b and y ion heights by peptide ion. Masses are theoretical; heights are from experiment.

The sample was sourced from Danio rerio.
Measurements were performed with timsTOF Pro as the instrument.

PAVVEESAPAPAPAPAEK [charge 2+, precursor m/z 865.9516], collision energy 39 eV
[
  268.1656=54 "b3"
  276.1554=26 "y2"
  347.1925=24 "y3"
  367.2340=100 "b4"
  444.2453=63 "y4"
  496.2766=31 "b5"
  515.2824=12 "y5"
  612.3351=44 "y6"
  625.3192=29 "b6"
  683.3723=9 "y7"
  712.3512=25 "b7"
  780.4250=25 "y8"
  783.3883=29 "b8"
  851.4622=21 "y9"
  880.4411=5 "b9"
  948.5149=44 "y10"
  951.4782=18 "b10"
  1019.5520=5 "y11"
  1048.5310=16 "b11"
  1106.5841=6 "y12"
  1235.6266=19 "y13"
  1287.6580=16 "b14"
  1364.6692=9 "y14"
]

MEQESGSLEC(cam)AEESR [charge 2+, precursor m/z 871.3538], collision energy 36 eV
[
  261.0904=14 "b2"
  262.1510=20 "y2"
  389.1489=16 "b3"
  391.1936=39 "y3"
  518.1915=68 "b4"
  520.2361=24 "y4"
  591.2733=38 "y5"
  605.2236=32 "b5"
  662.2450=13 "b6"
  749.2770=23 "b7"
  751.3040=100 "y6"
  862.3611=13 "b8"
  880.3465=43 "y7"
  991.4037=15 "b9"
  993.4306=14 "y8"
  1080.4626=6 "y9"
  1137.4841=37 "y10"
  1224.5161=14 "y11"
  1351.5140=6 "b12"
  1353.5587=40 "y12"
]

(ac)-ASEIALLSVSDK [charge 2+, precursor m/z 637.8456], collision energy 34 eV
[
  201.0870=14 "b2"
  262.1397=6 "y2"
  330.1296=56 "b3"
  349.1718=28 "y3"
  443.2137=82 "b4"
  448.2402=19 "y4"
  514.2507=75 "b5"
  535.2722=100 "y5"
  627.3348=12 "b6"
  648.3563=43 "y6"
  740.4189=4 "b7"
  761.4404=43 "y7"
  832.4775=59 "y8"
  945.5615=17 "y9"
  1074.6041=2 "y10"
  1161.6361=5 "y11"
]

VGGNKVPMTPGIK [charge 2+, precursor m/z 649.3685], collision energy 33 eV
[
  260.1969=19 "y2"
  317.2183=12 "y3"
  328.1616=20 "b4"
  414.2711=63 "y4"
  456.2565=44 "b5"
  515.3188=4 "y5"
  555.3250=31 "b6"
  646.3593=8 "y6"
  743.4120=100 "y7"
  783.4182=4 "b8"
  842.4804=19 "y8"
  884.4658=13 "b9"
  1038.5400=11 "b11"
  1198.6613=4 "y12"
]

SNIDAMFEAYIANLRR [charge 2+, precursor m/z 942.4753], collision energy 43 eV
[
  202.0822=64 "b2"
  315.1663=40 "b3"
  331.2201=79 "y2"
  430.1932=98 "b4"
  444.3041=36 "y3"
  501.2303=81 "b5"
  629.3842=38 "y5"
  632.2708=100 "b6"
  779.3392=57 "b7"
  905.5316=19 "y7"
  908.3818=45 "b8"
  976.5687=83 "y8"
  1105.6113=17 "y9"
]

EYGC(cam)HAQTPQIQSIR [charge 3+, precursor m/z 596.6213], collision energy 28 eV
[
  293.1132=14 "b2"
  308.6925=41 "y5 2+"
  350.1347=24 "b3"
  359.6343=88 "b6 2+"
  375.2350=41 "y3"
  421.2481=53 "y7 2+"
  423.6636=46 "b7 2+"
  471.7720=17 "y8 2+"
  474.1874=28 "b8 2+"
  503.2936=100 "y4"
  522.7138=24 "b9 2+"
  571.3198=40 "y10 2+"
  586.7431=13 "b10 2+"
  616.3777=60 "y5"
  639.8493=33 "y11 2+"
  647.2242=18 "b5"
  718.2614=25 "b6"
  719.8646=12 "y12 2+"
  744.4363=47 "y6"
  748.3754=25 "y13 2+"
  829.9070=5 "y14 2+"
  841.4890=33 "y7"
  846.3199=19 "b7"
  942.5367=17 "y8"
  947.3676=17 "b8"
  1070.5953=11 "y9"
  1172.4789=5 "b10"
]

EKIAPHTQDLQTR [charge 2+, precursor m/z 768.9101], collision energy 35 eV
[
  258.1448=39 "b2"
  371.2289=100 "b3"
  442.2660=45 "b4"
  517.3093=80 "y4"
  632.3362=38 "y5"
  676.3777=26 "b6"
  760.3948=16 "y6"
  777.4254=44 "b7"
  861.4424=12 "y7"
  905.4839=9 "b8"
  998.5014=7 "y8"
  1020.5109=17 "b9"
  1095.5542=33 "y9"
  1166.5913=18 "y10"
  1279.6753=9 "y11"
]

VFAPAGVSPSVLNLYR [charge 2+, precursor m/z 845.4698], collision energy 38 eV
[
  247.1441=30 "b2"
  318.1812=16 "b3"
  338.1823=12 "y2"
  415.2340=5 "b4"
  451.2664=7 "y3"
  486.2711=14 "b5"
  543.2925=19 "b6"
  565.3093=25 "y4"
  642.3610=35 "b7"
  678.3933=19 "y5"
  729.3930=6 "b8"
  777.4617=8 "y6"
  864.4938=14 "y7"
  913.4778=5 "b10"
  961.5466=45 "y8"
  1012.5462=4 "b11"
  1048.5786=100 "y9"
  1125.6302=2 "b12"
  1147.6470=15 "y10"
  1204.6685=16 "y11"
  1275.7056=10 "y12"
  1352.7573=8 "b14"
  1372.7583=6 "y13"
  1443.7954=2 "y14"
]

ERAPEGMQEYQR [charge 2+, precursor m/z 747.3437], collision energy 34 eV
[
  286.1510=57 "b2"
  303.1775=54 "y2"
  357.1881=58 "b3"
  466.2408=100 "y3"
  583.2834=37 "b5"
  595.2834=37 "y4"
  640.3049=13 "b6"
  723.3420=63 "y5"
  771.3454=40 "b7"
  854.3825=27 "y6"
  899.4040=30 "b8"
  911.4040=57 "y7"
  1028.4465=42 "b9"
  1040.4465=14 "y8"
  1137.4994=23 "y9"
  1191.5099=11 "b10"
  1208.5365=22 "y10"
]

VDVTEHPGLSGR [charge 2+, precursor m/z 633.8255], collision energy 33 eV
[
  314.1711=23 "b3"
  319.1725=48 "y3"
  415.2187=20 "b4"
  432.2565=12 "y4"
  489.2780=6 "y5"
  586.3307=100 "y6"
  681.3203=17 "b6"
  723.3896=67 "y7"
  778.3730=6 "b7"
  852.4323=12 "y8"
  948.4785=27 "b9"
  953.4799=5 "y9"
  1167.5753=5 "y11"
]

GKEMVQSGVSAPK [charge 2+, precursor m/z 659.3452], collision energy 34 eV
[
  186.1237=54 "b2"
  244.1656=46 "y2"
  315.1663=90 "b3"
  315.2027=74 "y3"
  402.2347=40 "y4"
  446.2068=76 "b4"
  501.3031=27 "y5"
  545.2752=100 "b5"
  558.3246=30 "y6"
  645.3566=52 "y7"
  673.3338=21 "b6"
  760.3658=38 "b7"
  773.4152=53 "y8"
  817.3873=43 "b8"
  872.4836=21 "y9"
  916.4557=22 "b9"
  1003.4877=11 "b10"
  1003.5241=10 "y10"
  1074.5248=30 "b11"
  1132.5667=34 "y11"
]

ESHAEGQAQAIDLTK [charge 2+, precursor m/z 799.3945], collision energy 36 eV
[
  354.1408=74 "b3"
  361.2445=75 "y3"
  425.1779=100 "b4"
  476.2715=32 "y4"
  554.2205=40 "b5"
  589.3555=58 "y5"
  611.2420=10 "b6"
  660.3926=39 "y6"
  739.3005=49 "b7"
  788.4512=35 "y7"
  859.4883=19 "y8"
  938.3962=22 "b9"
  1009.4333=21 "b10"
  1122.5175=12 "b11"
  1173.6110=22 "y11"
]